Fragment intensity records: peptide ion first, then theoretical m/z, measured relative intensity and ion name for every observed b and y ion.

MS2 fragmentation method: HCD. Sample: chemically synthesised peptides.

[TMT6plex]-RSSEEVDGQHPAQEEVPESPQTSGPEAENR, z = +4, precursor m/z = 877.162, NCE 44
  175.119 460 "y1"
  289.162 549 "y2"
  386.271 160 "b1"
  409.714 80 "b5 2+"
  418.204 80 "y3"
  452.223 90 "b10 3+"
  459.248 60 "b6 2+"
  489.242 519 "y4"
  516.762 380 "b7 2+"
  545.272 140 "b8 2+"
  609.302 470 "b9 2+"
  618.284 230 "y5"
  677.831 400 "b10 2+"
  689.378 110 "b4"
  715.337 340 "y6"
  726.357 80 "b11 2+"
  772.358 480 "y7"
  818.421 270 "b5"
  825.905 170 "b13 2+"
  859.390 549 "y8"
  890.427 70 "b14 2+"
  954.948 120 "b15 2+"
  960.438 589 "y9"
  1032.516 999 "b7"
  1088.497 90 "y10"
  1089.537 360 "b8"
  1185.549 300 "y11"
  1217.596 579 "b9"
  1272.582 90 "y12"
  1354.655 300 "b10"
  1401.624 70 "y13"

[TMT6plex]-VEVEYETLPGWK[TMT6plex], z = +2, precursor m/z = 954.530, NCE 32
  329.239 160 "b1"
  376.276 200 "y1"
  458.281 270 "b2"
  557.350 150 "b3"
  562.355 70 "y2"
  619.377 50 "y3"
  686.392 250 "b4"
  716.429 999 "y4"
  829.513 100 "y5"
  849.456 110 "b5"
  930.561 110 "y6"
  978.498 180 "b6"
  1059.604 70 "y7"
  1079.546 240 "b7"
  1192.630 190 "b8"
  1222.667 80 "y8"
  1346.704 20 "b10"
  1351.710 60 "y9"
  1450.778 40 "y10"
  1532.783 10 "b11"
  1579.821 40 "y11"

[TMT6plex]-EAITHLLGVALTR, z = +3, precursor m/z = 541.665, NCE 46
  175.119 270 "y1"
  276.167 48 "y2"
  359.213 317 "b1"
  389.251 48 "y3"
  391.224 174 "b5 2+"
  430.250 761 "b2"
  447.766 32 "b6 2+"
  460.288 95 "y4"
  532.819 16 "b8 2+"
  543.334 793 "b3"
  559.356 63 "y5"
  616.378 539 "y6"
  644.382 999 "b4"
  729.462 460 "y7"
  781.441 48 "b5"
  842.546 159 "y8"
  979.605 16 "y9"

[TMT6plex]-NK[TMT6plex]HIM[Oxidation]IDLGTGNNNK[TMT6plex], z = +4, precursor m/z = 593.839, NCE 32
  245.663 13 "y2 2+"
  302.684 67 "y3 2+"
  317.876 40 "b4 3+"
  351.239 13 "b2 2+"
  359.706 27 "y4 2+"
  366.888 200 "b5 3+"
  376.276 693 "y1"
  388.217 13 "y5 2+"
  404.583 80 "b6 3+"
  419.769 253 "b3 2+"
  438.740 27 "y6 2+"
  442.925 972 "b7 3+"
  476.311 253 "b4 2+"
  480.620 133 "b8 3+"
  490.319 586 "y2"
  499.627 293 "b9 3+"
  533.309 67 "b10 3+"
  549.828 253 "b5 2+"
  552.317 80 "b11 3+"
  590.331 107 "b12 3+"
  604.362 306 "y3"
  606.370 160 "b6 2+"
  628.345 120 "b13 3+"
  663.884 999 "b7 2+"
  718.405 107 "y4"
  720.426 413 "b8 2+"
  748.937 546 "b9 2+"
  775.426 93 "y5"
  799.460 160 "b10 2+"
  827.971 240 "b11 2+"
  876.474 67 "y6"
  884.993 226 "b12 2+"
  933.495 53 "y7"
  942.014 27 "b13 2+"
  951.614 27 "b4"